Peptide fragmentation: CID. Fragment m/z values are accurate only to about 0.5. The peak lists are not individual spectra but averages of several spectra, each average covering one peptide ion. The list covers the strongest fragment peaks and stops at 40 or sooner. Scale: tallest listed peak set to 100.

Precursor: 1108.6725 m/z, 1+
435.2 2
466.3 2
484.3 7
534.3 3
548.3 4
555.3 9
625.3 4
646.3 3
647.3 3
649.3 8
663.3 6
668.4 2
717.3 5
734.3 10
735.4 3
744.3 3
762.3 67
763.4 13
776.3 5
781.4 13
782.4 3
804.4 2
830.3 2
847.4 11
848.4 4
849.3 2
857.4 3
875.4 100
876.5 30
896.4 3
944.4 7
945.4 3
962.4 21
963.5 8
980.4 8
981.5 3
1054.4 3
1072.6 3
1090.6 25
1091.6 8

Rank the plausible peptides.
1. VLDLIAHISK - firm

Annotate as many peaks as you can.
555.3 → y5
781.4 → y7 +LI
762.3 → b7
875.4 → b8 +I
962.4 → b9 +S
734.3 → a7
847.4 → a8
1090.6 → p-H2O
782.4 → y7 13C
876.5 → b8 13C
963.5 → b9 13C

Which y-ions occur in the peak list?
y5 and y7.